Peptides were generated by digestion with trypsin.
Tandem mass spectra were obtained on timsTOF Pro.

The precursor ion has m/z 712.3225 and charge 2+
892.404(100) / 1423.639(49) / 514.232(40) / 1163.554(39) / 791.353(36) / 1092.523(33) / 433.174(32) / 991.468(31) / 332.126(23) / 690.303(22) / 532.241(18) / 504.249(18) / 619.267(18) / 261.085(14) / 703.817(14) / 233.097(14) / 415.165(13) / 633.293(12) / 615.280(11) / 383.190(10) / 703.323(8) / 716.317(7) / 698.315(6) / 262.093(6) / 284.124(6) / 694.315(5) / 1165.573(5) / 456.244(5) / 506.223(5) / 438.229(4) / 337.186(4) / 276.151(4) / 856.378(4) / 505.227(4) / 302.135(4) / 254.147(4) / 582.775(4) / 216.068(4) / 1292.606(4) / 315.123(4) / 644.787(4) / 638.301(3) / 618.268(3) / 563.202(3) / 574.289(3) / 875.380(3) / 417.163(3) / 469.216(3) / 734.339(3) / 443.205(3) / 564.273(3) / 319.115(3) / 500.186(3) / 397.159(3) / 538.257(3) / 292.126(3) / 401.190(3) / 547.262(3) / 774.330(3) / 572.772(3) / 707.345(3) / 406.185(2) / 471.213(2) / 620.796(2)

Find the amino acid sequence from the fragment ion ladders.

Neutral precursor mass: 1422.630 Da, from m/z 712.3225 at charge 2+.

y series, C-terminal end first, starting from the mass of water plus a proton (19.018):
y2 276.151: +257.133 = a gap that could be A + W, or E + K, or R + T
y4 505.227: +229.076 = a gap that could be D + N
y5 619.267: +114.040 = N
y6 690.303: +71.036 = A
y7 791.353: +101.050 = T
y8 892.404: +101.051 = T
y9 991.468: +99.064 = V
y10 1092.523: +101.055 = T
y11 1163.554: +71.031 = A
y12 1292.606: +129.052 = E
Final y -> MH+: 131.03 = M

b-ion series, N-terminus onward, starting at 1.007 (a proton):
b? 332.126: +331.119 = an open gap
b? 433.174: +101.048 = T
b? 532.241: +99.067 = V
b? 633.293: +101.052 = T
b? 734.339: +101.046 = T

Combined: MEATVTTAN<229.076><257.133>. These steps give only the mass of each gap.

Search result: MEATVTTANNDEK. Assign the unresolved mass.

ND accounts for the 229.076 gap (calc. 229.070).
EK accounts for the 257.133 gap (calc. 257.138).
Whole peptide: calculated 1422.630 Da, measured 1422.630.

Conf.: 99%
Peak identities:
- 233.097: a2
- 276.151: y2
- 284.124: internal EAT-H2O
- 302.135: internal EAT
- 332.126: b3
- 415.165: b4-H2O
- 433.174: b4
- 504.249: a5
- 505.227: y4
- 514.232: b5-H2O
- 532.241: b5
- 538.257: y10-NH3 2+
- 615.280: b6-H2O
- 619.267: y5
- 633.293: b6
- 638.301: y12-NH3 2+
- 690.303: y6
- 703.323: p-H2O 2+
- 703.817: p-NH3 2+
- 716.317: b7-H2O
- 734.339: b7
- 774.330: y7-NH3
- 791.353: y7
- 875.380: y8-NH3
- 892.404: y8
- 991.468: y9
- 1092.523: y10
- 1163.554: y11
- 1292.606: y12
- 1423.639: p